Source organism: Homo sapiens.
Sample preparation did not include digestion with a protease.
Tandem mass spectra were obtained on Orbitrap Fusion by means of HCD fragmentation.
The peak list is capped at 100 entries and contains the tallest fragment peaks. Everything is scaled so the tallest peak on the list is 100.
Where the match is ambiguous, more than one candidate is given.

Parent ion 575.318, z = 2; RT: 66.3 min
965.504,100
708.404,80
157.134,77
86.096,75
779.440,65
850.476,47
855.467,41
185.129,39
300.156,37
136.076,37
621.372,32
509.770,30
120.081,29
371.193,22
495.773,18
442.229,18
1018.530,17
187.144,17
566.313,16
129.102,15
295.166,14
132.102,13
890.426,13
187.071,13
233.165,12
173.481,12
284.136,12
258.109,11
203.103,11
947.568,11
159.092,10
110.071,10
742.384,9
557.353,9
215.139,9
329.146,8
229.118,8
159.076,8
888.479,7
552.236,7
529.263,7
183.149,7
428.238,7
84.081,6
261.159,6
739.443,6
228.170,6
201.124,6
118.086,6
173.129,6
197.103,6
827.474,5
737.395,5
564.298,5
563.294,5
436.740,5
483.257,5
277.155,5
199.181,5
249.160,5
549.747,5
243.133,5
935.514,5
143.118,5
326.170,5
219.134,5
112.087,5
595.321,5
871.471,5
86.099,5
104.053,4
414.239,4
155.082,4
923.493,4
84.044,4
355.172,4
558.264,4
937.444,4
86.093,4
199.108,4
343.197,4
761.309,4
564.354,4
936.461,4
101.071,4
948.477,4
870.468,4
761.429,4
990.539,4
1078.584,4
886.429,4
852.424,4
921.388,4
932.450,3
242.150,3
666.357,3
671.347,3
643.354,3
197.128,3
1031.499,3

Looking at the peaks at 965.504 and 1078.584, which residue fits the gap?
The interval measures 113.080 and matches leucine or isoleucine (L/I), residue mass 113.084.

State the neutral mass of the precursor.
The value is 1148.621 Da, the product of (m/z − 1.00728) and 2.

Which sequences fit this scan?
ALDAASGRLYL 99%

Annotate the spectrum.
132.102 [y1]; 295.166 [y2]; 564.354 [y4]; 621.372 [y5]; 708.404 [y6]; 779.440 [y7]; 850.476 [y8]; 965.504 [y9]; 483.257 [y9²⁺]; 1078.584 [y10]; 185.129 [b2]; 300.156 [b3]; 371.193 [b4]; 442.229 [b5]; 529.263 [b6]; 742.384 [b8]; 855.467 [b9]; 428.238 [b9²⁺]; 1018.530 [b10]; 509.770 [b10²⁺]; 277.155 [y2-H2O]; 761.429 [y7-H2O]; 948.477 [y9-NH3]; 157.134 [a2]; 343.197 [a4]; 827.474 [a9]; 990.539 [a10]; 566.313 [precursor-H2O²⁺]; 159.076 [AS internal]; 187.071 [DA internal]; 201.124 [LD-CO internal]; 229.118 [LD internal]; 258.109 [DAA internal]; 86.096 [immonium L/I]; 112.087 [immonium R-NH3]; 136.076 [immonium Y]

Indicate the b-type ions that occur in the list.
b2, b3, b4, b5, b6, b8, b9 and b10.

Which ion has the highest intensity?
m/z 965.504 is labelled y9, which refers to the last 9 residues (DAASGRLYL), charge 1+.